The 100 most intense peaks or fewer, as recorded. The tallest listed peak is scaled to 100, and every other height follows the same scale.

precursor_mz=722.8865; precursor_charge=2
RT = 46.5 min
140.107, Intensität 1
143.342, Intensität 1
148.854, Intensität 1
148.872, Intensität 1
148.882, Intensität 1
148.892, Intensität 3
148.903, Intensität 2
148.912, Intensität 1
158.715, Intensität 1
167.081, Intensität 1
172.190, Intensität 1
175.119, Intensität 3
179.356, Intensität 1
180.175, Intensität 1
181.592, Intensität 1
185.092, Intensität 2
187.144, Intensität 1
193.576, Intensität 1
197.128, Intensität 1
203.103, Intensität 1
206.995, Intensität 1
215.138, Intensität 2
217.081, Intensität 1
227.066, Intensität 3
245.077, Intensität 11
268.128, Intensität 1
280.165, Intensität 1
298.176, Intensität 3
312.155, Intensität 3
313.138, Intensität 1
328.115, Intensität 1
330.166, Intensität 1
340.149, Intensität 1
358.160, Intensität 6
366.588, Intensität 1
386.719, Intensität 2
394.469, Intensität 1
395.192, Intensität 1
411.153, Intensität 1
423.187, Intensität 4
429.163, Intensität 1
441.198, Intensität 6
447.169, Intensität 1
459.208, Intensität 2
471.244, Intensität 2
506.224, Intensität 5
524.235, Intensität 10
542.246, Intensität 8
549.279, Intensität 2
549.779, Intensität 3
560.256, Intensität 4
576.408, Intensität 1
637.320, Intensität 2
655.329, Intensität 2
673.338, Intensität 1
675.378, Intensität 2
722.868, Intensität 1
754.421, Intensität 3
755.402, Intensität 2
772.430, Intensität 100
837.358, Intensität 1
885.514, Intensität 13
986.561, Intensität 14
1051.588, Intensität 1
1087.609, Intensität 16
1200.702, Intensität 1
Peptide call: EDITTIPSTVAAAR (99%)
PTMs: none
Monoisotopic mass: 1443.7569 Da
Precursor mass error: +1.1 ppm
Explained intensity: 78%
Bonds covered: 7 of 13
Observed mass: 1443.758 Da
Order not shown by the fragments: E1-D2, S8-A13
Peak annotations:
175.119 → y1
675.378 → y7
772.430 → y8
386.719 → y8 2+
885.514 → y9
986.561 → y10
1087.609 → y11
1200.702 → y12
245.077 → b2
358.160 → b3
459.208 → b4
560.256 → b5
673.338 → b6
754.421 → y8-H2O
755.402 → y8-NH3
227.066 → b2-H2O
340.149 → b3-H2O
441.198 → b4-H2O
542.246 → b5-H2O
655.329 → b6-H2O
217.081 → a2
330.166 → a3
167.081 → internal PS-H2O
185.092 → internal PS
187.144 → internal IT-CO
197.128 → internal IT-H2O
203.103 → internal TT
215.138 → internal IT
280.165 → internal IPS-H2O
298.176 → internal IPS

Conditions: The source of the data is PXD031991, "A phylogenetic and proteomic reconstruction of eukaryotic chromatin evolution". Enzyme used for proteolysis: trypsin. Run on Orbitrap Fusion Lumos, fragmented with HCD.